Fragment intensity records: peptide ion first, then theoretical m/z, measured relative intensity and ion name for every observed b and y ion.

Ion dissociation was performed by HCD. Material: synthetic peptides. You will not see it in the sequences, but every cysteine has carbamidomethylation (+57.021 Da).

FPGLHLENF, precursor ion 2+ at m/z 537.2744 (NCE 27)
(166.086 36) (y1)
(245.128 10) (b2)
(280.129 27) (y2)
(302.150 2) (b3)
(333.192 1) (b6^2)
(397.713 11) (b7^2)
(409.172 4) (y3)
(415.234 2) (b4)
(454.735 43) (b8^2)
(463.740 100) (y8^2)
(522.256 4) (y4)
(552.293 13) (b5)
(659.315 5) (y5)
(665.377 13) (b6)
(794.420 33) (b7)
(829.420 25) (y7)
(908.462 30) (b8)
(926.473 32) (y8)

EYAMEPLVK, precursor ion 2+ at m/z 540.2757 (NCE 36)
(147.113 15) (y1)
(246.181 29) (y2)
(293.113 8) (b2)
(358.704 1) (y6^2)
(359.265 8) (y3)
(364.150 3) (b3)
(456.318 100) (y4)
(585.361 26) (y5)
(716.401 31) (y6)
(787.438 43) (y7)
(950.502 2) (y8)

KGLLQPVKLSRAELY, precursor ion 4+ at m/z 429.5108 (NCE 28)
(182.081 66) (y1)
(186.124 1) (b2)
(270.679 6) (b5^2)
(295.165 4) (y2)
(299.208 11) (b3)
(319.205 2) (b6^2)
(368.739 1) (b7^2)
(392.564 2) (y10^3)
(412.292 33) (b4)
(431.278 1) (b12^3)
(474.293 100) (b13^3)
(490.282 6) (y8^2)
(511.987 72) (b14^3)
(539.816 3) (y9^2)
(540.350 14) (b5)
(588.343 46) (y10^2)
(710.935 34) (b13^2)
(736.472 4) (b7)
(738.378 3) (y6)
(851.462 4) (y7)
(979.557 5) (y8)

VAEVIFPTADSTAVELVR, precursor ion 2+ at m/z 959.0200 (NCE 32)
(171.113 13) (b2)
(175.119 4) (y1)
(300.155 43) (b3)
(387.271 3) (y3)
(399.224 23) (b4)
(512.308 7) (b5)
(516.314 2) (y4)
(615.382 2) (y5)
(629.836 8) (y12^2)
(659.376 2) (b6)
(686.420 2) (y6)
(703.370 7) (y13^2)
(787.467 2) (y7)
(874.499 14) (y8)
(989.526 6) (y9)
(1060.563 5) (y10)
(1161.611 8) (y11)
(1258.664 100) (y12)
(1405.732 41) (y13)
(1518.816 14) (y14)
(1617.885 1) (y15)

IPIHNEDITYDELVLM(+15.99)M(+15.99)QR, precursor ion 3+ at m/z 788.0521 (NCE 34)
(175.119 36) (y1)
(211.144 11) (b2)
(303.178 16) (y2)
(355.670 18) (y5^2)
(405.204 5) (y6^2)
(410.203 15) (b7^2)
(450.213 32) (y3)
(461.287 15) (b4)
(466.745 4) (b8^2)
(517.269 20) (b9^2)
(575.330 11) (b5)
(597.248 61) (y4)
(598.801 3) (b10^2)
(656.314 50) (b11^2)
(704.373 16) (b6)
(710.332 100) (y5)
(720.836 26) (b12^2)
(809.401 59) (y6)
(819.400 91) (b7)
(922.485 19) (y7)
(932.484 72) (b8)
(1033.531 46) (b9)
(1051.527 9) (y8)
(1166.554 11) (y9)
(1196.595 12) (b10)
(1311.622 34) (b11)
(1440.664 42) (b12)
(1553.748 11) (b13)

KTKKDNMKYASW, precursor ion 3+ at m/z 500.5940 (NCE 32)
(205.097 100) (y1)
(230.150 14) (b2)
(292.129 56) (y2)
(301.187 5) (b5^2)
(358.245 5) (b3)
(423.729 3) (b7^2)
(487.776 9) (b8^2)
(526.230 3) (y4)
(569.308 14) (b9^2)
(571.769 6) (y9^2)
(601.367 3) (b5)
(604.826 38) (b10^2)
(635.816 15) (y10^2)
(648.342 69) (b11^2)
(654.325 15) (y5)
(686.340 53) (y11^2)
(715.410 4) (b6)
(785.365 7) (y6)
(846.450 13) (b7)
(899.408 4) (y7)
(974.545 5) (b8)
(1014.435 6) (y8)
(1142.530 6) (y9)

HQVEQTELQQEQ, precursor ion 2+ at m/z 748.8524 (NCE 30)
(147.076 100) (y1)
(266.125 24) (b2)
(276.119 22) (y2)
(365.193 16) (b3)
(404.178 25) (y3)
(426.696 6) (b7^2)
(483.238 7) (b8^2)
(494.236 19) (b4)
(532.236 11) (y4)
(611.297 20) (b10^2)
(622.294 27) (b5)
(645.320 7) (y5)
(723.342 16) (b6)
(852.385 75) (b7)
(965.469 67) (b8)
(1093.527 56) (b9)
(1221.586 26) (b10)
(1350.628 20) (b11)

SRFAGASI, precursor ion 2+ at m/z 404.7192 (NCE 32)
(132.102 77) (y1)
(219.134 60) (y2)
(244.140 12) (b2)
(339.172 4) (b7^2)
(391.209 5) (b3)
(462.246 11) (b4)
(519.267 52) (b5)
(590.305 100) (b6)
(677.337 67) (b7)

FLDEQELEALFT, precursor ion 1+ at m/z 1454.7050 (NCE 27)
(261.160 4) (b2)
(376.187 8) (b3)
(505.229 11) (b4)
(633.288 20) (b5)
(693.382 2) (y6)
(762.330 47) (b6)
(875.415 38) (b7)
(1004.457 40) (b8)
(1075.494 100) (b9)
(1188.578 32) (b10)
(1335.647 7) (b11)

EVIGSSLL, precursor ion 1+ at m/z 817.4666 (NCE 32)
(229.118 100) (b2)
(245.186 19) (y2)
(342.202 34) (b3)
(399.224 35) (b4)
(486.256 11) (b5)
(573.288 15) (b6)
(589.356 22) (y6)
(686.372 10) (b7)

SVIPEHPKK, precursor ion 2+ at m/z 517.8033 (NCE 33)
(147.113 9) (y1)
(187.108 47) (b2)
(275.208 5) (y2)
(300.192 4) (b3)
(368.211 24) (y6^2)
(372.261 24) (y3)
(424.753 9) (y7^2)
(509.319 12) (y4)
(638.362 5) (y5)
(735.415 100) (y6)
(848.499 19) (y7)